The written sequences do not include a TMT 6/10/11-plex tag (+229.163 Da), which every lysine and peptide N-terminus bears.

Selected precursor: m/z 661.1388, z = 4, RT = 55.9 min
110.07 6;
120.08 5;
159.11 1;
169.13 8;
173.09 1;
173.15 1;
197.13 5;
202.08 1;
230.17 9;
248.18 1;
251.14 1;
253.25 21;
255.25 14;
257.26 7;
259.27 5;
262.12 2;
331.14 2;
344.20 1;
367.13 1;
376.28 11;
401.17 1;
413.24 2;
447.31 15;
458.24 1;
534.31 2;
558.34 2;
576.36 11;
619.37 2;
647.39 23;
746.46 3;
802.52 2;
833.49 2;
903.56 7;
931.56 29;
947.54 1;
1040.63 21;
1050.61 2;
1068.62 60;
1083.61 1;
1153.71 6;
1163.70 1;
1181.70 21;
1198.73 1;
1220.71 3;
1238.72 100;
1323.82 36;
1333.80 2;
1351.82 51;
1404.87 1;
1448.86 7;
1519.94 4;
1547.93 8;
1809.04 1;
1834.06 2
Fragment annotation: 376.28 y1 +K, 447.31 y2 +A, 576.36 y3 +E, 647.39 y4 +A, 746.46 y5 +V, 833.49 y6 +S, 947.54 y7 +N, 802.52 b4, 931.56 b5 +E, 1068.62 b6 +H, 1181.70 b7 +L, 1238.72 b8 +G, 1351.82 b9 +L, 1448.86 b10 +P, 1547.93 b11 +V, 1809.04 b13 +FN, 558.34 y3-H2O, 1050.61 b6-H2O, 1163.70 b7-H2O, 1220.71 b8-H2O, 1333.80 b9-H2O, 903.56 a5, 1040.63 a6, 1153.71 a7, 1323.82 a9, 1519.94 a11, 169.13 internal PV-CO, 197.13 internal PV, 202.08 internal NS, 262.12 internal FN, 344.20 internal PVF, 458.24 internal PVFN, 110.07 Imm-H, 120.08 Imm-F, 230.17 whole tag
Rank 1: KGGTEHLGLPVFNSVAEAK [secure, 99%]
Molecular formula: C111[13C]12H200N27[15N]3O33
Precursor error: +2.0 ppm
Matched intensity: 87%
Cleavages seen: 15 of 18
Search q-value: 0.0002
Taxon: Pisum sativum
Order not fixed by the main ion series: K1-T4

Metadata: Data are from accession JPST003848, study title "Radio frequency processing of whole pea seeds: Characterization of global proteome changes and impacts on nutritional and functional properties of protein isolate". The sample analysed here came from Lathyrus oleraceus subsp. oleraceus. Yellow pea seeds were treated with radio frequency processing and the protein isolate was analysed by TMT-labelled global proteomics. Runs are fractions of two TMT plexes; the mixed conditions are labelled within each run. Sample conditions: material: seed protein isolate. Digest: trypsin. MS used: Q Exactive.